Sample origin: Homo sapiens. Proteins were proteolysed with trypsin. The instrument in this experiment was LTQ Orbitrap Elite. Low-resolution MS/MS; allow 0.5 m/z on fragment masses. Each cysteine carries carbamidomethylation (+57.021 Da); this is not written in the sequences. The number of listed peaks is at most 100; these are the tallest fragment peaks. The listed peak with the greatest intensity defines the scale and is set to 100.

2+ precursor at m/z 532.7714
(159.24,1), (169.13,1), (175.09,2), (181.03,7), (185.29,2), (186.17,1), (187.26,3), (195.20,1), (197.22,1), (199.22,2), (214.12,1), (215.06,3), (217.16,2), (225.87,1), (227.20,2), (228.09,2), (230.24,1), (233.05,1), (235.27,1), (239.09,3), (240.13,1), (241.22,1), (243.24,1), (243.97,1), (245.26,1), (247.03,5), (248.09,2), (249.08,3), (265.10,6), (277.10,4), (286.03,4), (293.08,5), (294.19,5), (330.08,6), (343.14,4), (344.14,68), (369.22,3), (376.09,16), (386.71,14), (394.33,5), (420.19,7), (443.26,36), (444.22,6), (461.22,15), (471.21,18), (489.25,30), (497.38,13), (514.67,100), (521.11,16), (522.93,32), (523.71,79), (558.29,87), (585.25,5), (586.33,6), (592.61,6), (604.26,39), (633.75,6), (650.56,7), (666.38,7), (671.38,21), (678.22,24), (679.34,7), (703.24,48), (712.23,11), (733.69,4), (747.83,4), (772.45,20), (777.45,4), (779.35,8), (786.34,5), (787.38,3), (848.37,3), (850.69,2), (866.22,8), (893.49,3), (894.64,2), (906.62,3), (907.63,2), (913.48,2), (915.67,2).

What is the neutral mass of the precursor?
M = (m/z − 1.00728) × 2 = 1063.528 Da.

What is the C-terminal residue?
That is arginine (R).

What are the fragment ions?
[(181.03, "y1"), (344.14, "y2"), (443.26, "y3"), (558.29, "y4"), (671.38, "y5"), (772.45, "y6"), (386.71, "y6(2+)"), (293.08, "b2"), (376.09, "b3-18"), (489.25, "b4-18"), (604.26, "b5-18"), (703.24, "b6-18"), (265.10, "a2"), (523.71, "p-18(2+)"), (444.22, "y3+i")]

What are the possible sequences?
EYTLDVYR(+6.02) (99%)

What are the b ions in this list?
b2.

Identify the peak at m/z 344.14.
That peak, m/z 344.14, is y2: the last 2 residues (YR), charge 1+.

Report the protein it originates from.
Tyrosine--tRNA ligase, cytoplasmic (YARS1, P54577), residues 128 to 135.

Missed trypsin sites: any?
Count: 0.